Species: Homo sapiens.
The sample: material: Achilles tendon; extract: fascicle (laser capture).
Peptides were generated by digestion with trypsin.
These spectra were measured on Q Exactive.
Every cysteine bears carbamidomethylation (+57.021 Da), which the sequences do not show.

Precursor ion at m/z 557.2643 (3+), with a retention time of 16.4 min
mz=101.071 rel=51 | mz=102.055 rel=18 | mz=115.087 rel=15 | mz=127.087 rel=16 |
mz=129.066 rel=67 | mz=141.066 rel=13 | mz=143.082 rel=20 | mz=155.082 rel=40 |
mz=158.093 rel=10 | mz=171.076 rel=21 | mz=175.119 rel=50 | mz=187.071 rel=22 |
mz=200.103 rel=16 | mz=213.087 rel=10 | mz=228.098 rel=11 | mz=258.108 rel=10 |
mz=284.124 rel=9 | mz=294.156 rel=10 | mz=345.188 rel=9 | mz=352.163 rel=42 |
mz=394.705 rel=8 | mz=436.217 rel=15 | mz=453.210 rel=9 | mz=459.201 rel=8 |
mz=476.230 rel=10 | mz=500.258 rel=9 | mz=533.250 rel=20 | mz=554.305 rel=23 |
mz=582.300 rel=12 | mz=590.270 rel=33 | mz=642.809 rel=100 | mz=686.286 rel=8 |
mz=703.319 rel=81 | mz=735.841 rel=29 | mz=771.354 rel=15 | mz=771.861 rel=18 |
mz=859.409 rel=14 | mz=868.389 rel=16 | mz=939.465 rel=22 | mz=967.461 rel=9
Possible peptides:
- GAAGEPGRDGVP[Oxidation]GGP[Oxidation]GMR - likely
Annotated peaks:
| m/z | ion |
|---|---|
| 175.119 | y1 |
| 476.230 | y4 |
| 533.250 | y5 |
| 590.270 | y6 |
| 703.319 | y7 |
| 352.163 | y7(2+) |
| 859.409 | y9 |
| 642.809 | y13(2+) |
| 735.841 | y15(2+) |
| 771.354 | y16(2+) |
| 129.066 | b2 |
| 200.103 | b3 |
| 868.389 | b10 |
| 967.461 | b11 |
| 158.093 | y1-NH3 |
| 459.201 | y4-NH3 |
| 686.286 | y7-NH3 |
| 101.071 | a2 |
| 939.465 | a11 |
| 115.087 | internal AA-CO |
| 127.087 | internal PG-CO |
| 143.082 | internal AA |
| 155.082 | internal PG |
| 171.076 | internal P[Oxidation]G |
| 187.071 | internal GE |
| 228.098 | internal P[Oxidation]GG |
| 258.108 | internal AGE |
| 284.124 | internal GEP |
| 582.300 | internal PGRDGV |
| 102.055 | E immonium |
| 771.861 | y16(2+) iso1 |